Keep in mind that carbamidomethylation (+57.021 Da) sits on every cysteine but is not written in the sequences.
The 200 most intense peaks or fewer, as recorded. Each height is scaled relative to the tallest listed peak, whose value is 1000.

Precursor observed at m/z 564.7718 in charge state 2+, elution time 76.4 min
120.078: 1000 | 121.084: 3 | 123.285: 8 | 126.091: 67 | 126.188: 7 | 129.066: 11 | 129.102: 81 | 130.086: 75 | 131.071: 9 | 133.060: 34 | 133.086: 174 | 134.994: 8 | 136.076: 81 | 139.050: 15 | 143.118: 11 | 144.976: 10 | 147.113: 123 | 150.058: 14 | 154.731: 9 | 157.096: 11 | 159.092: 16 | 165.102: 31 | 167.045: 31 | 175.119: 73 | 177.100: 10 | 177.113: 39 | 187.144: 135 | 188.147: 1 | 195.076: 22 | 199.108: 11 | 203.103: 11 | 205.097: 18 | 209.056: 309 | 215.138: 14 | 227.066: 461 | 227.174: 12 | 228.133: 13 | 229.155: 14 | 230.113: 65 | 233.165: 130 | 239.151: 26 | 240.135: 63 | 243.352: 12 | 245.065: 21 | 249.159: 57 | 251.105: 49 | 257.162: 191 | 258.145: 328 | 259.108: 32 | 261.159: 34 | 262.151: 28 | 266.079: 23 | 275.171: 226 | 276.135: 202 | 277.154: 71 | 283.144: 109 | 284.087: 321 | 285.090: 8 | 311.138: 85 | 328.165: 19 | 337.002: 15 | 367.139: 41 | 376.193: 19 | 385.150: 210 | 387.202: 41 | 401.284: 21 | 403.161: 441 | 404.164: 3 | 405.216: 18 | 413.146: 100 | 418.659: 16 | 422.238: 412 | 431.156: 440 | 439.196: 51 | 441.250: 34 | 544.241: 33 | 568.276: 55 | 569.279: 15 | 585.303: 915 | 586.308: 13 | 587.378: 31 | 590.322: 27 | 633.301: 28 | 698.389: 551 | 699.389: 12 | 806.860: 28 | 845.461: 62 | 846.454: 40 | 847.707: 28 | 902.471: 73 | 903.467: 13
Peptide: EN[-17.0265]GFIYFQK
Reliability: 75%
Alternative assignments: none
Precursor neutral mass: 1127.529 Da
Ions assigned:
| m/z | ion |
|---|---|
| 129.102 | y1-H2O |
| 130.086 | y1-NH3 |
| 136.076 | imm(Y) |
| 147.113 | y1 |
| 205.097 | internal-GF |
| 209.056 | b2-H2O |
| 227.066 | b2 |
| 233.165 | internal-FI-CO |
| 249.159 | internal-IY-CO |
| 257.162 | y2-H2O |
| 258.145 | y2-NH3 |
| 261.159 | internal-FI |
| 266.079 | b3-H2O |
| 275.171 | y2 |
| 276.135 | internal-FQ |
| 277.154 | internal-IY |
| 283.144 | internal-YF-CO |
| 284.087 | b3 |
| 285.090 | b3 iso1 |
| 311.138 | internal-YF |
| 403.161 | a4 |
| 404.164 | a4 iso1 |
| 405.216 | y3-NH3 |
| 413.146 | b4-H2O |
| 422.238 | y3 |
| 431.156 | b4 |
| 439.196 | internal-YFQ |
| 544.241 | b5 |
| 568.276 | y4-NH3 |
| 569.279 | y4-NH3 iso1 |
| 585.303 | y4 |
| 586.308 | y4 iso1 |
| 698.389 | y5 |
| 699.389 | y5 iso1 |
| 845.461 | y6 |
| 902.471 | y7 |
| 903.467 | y7 iso1 |

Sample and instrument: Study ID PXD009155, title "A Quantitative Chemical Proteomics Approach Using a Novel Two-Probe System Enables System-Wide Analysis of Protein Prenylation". The study covers Homo sapiens and Mus musculus. Digestion: trypsin. Run on Q Exactive.